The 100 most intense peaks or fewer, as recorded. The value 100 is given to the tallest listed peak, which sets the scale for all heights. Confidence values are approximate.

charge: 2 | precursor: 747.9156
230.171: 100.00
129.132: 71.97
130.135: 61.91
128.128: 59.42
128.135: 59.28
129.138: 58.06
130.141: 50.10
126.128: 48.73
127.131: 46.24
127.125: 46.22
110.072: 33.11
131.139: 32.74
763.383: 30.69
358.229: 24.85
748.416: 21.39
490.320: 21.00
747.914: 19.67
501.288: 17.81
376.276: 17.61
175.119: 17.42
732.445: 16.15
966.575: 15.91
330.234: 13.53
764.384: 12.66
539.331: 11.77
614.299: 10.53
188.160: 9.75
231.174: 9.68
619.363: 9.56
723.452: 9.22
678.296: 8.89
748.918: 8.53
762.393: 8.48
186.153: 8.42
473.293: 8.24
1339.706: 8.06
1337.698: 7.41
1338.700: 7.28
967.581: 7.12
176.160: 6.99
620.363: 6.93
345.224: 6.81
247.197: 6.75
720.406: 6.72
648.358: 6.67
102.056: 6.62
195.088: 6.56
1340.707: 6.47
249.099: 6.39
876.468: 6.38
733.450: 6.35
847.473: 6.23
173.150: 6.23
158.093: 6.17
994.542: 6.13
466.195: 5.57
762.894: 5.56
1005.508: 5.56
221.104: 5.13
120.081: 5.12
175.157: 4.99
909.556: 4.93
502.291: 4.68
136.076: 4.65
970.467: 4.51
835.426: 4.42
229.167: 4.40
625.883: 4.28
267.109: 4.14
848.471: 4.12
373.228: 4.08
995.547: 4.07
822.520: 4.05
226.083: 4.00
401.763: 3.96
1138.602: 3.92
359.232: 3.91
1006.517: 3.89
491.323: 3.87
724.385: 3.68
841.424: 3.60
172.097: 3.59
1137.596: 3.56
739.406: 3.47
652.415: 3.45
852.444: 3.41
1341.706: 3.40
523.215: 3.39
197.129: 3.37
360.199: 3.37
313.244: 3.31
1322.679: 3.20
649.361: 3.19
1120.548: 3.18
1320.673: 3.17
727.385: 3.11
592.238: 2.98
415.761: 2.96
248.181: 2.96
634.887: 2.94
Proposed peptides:
1. (tmt)-QE(me)FDLENK(tmt) | very likely, 90%
Modifications: a TMT 6/10/11-plex tag on the N-terminus, methylation on E2 and a TMT 6/10/11-plex tag on K8
Molecular formula: C61[13C]8H109N13[15N]2O21
Precursor error: +2.3 ppm
Explained intensity: 73%
Bond coverage: 7 of 7
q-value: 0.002
Source protein: Phosphoglucomutase-like protein 5 (Pgm5, Q8BZF8)
Precursor neutral mass: 1493.817 Da
Identified fragments:
mz,ion
102.056,imm(E)
120.081,imm(F)
126.128,reporter ion
127.125,reporter ion
127.131,reporter ion
128.128,reporter ion
128.135,reporter ion
129.132,reporter ion
129.138,reporter ion
130.135,reporter ion
130.141,reporter ion
131.139,reporter ion
230.171,whole tag
231.174,whole tag isotope
330.234,a1
358.229,b1
359.232,b1 isotope
376.276,y1
473.293,a2
490.320,y2
491.323,y2 isotope
501.288,b2
502.291,b2 isotope
619.363,y3
620.363,y3 isotope
648.358,b3
649.361,b3 isotope
732.445,y4
733.450,y4 isotope
739.406,prec-NH3(2+)
747.914,prec(2+)
748.416,prec(2+) isotope
748.918,prec(2+) 2nd isotope
763.383,b4
764.384,b4 isotope
847.473,y5
848.471,a5
876.468,b5
994.542,y6
995.547,y6 isotope
1005.508,b6
1006.517,b6 isotope
1137.596,y7
1138.602,y7 isotope

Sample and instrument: The sample was sourced from Mus musculus. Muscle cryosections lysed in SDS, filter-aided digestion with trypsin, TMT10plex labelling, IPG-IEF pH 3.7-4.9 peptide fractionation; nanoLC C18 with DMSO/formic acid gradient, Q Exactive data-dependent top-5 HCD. Experimental condition: strain: C57BL/6 background; material: tibialis anterior muscle; health: mixed: healthy and Duchenne muscular dystrophy models; time: 16 weeks of age; multiplexed genotypes: wild type, mdx, mdx52 (3 mice each); fraction: IEF fraction 44. Proteins were cut into peptides with trypsin. Peptides were fragmented with HCD and the spectra were recorded on Q Exactive.